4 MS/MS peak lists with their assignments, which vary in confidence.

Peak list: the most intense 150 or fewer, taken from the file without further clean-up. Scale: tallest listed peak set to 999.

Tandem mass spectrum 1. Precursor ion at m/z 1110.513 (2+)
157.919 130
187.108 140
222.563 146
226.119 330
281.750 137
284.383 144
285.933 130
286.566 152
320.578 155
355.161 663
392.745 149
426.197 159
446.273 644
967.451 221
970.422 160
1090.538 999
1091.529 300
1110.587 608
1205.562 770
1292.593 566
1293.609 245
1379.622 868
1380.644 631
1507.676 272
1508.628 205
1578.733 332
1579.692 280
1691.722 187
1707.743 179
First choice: SVTPQEAQSSN[+0.9840]GNMNLDSAIR
Match probability: 0.90
What each peak is: 187.108 b2; 226.119 internal PQ; 355.161 internal PQE; 426.197 internal PQEA; 446.273 y4; 1090.538 y10; 1205.562 y11; 1292.593 y12; 1379.622 y13; 1507.676 y14; 1578.733 y15; 1707.743 y16

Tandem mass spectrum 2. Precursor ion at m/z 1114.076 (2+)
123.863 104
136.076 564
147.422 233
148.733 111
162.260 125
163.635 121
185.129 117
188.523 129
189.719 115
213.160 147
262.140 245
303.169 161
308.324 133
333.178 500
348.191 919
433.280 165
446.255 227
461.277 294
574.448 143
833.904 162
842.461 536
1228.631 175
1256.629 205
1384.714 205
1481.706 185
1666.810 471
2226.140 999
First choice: LAYLVGQN[+0.9840]MHQQPAEVLADK at M+1
Match probability: 0.65
Runners-up: LAYLVGQNMHQ[+0.9840]QPAEVLADK at M+1 0.20
What each peak is (top candidate): 136.076 imm(Y); 185.129 b2; 213.160 internal LV; 262.140 y2; 333.178 y3; 348.191 b3; 433.280 a4; 446.255 y4; 461.277 b4; 833.904 y15^2; 842.461 y8; 1256.629 b11; 1481.706 b13; 1666.810 y15; 2226.140 p

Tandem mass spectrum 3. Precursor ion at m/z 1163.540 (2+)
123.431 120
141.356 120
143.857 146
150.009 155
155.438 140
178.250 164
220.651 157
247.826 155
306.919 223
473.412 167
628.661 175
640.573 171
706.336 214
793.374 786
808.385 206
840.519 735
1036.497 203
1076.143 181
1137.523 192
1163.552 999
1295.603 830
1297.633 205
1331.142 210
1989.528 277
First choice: ELLDESSQQSATSGVSTASDQGK at M+1
Match probability: 0.60
What each peak is: 706.336 y7; 793.374 y8; 1036.497 y11; 1137.523 y12; 1295.603 y14

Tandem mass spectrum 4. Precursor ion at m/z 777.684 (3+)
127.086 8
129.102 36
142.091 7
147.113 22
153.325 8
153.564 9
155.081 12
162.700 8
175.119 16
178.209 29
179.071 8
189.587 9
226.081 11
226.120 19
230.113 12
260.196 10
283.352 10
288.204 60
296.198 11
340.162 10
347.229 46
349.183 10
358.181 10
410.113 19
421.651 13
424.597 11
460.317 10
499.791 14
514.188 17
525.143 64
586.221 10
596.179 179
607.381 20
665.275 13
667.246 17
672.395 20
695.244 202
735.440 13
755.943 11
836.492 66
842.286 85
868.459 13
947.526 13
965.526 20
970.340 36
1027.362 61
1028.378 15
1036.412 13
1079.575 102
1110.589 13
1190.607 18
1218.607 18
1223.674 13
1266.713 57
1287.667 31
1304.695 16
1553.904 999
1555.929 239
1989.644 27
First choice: C[+39.9949]EHDAVM[+15.9949]QGPQNETQFLSIK
Match probability: 0.70
What each peak is: 129.102 y1-H2O; 147.113 y1; 260.196 y2; 340.162 internal PQN; 347.229 y3; 410.113 b3; 421.651 b7^2; 460.317 y4; 514.188 b9^2; 525.143 b4; 596.179 b5; 607.381 y5; 695.244 b6; 735.440 y6; 836.492 y7; 842.286 b7; 947.526 y8-H2O; 965.526 y8; 970.340 b8; 1027.362 b9; 1036.412 b18^2; 1079.575 y9; 1190.607 y10-NH3; 1287.667 y11-NH3; 1304.695 y11

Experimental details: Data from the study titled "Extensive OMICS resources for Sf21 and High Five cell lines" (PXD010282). Species in the dataset: Spodoptera frugiperda and Trichoplusia ni. Peptides were produced with trypsin as the protease. Fragment m/z values are singly charged equivalents where a charge could be assigned, and as recorded otherwise.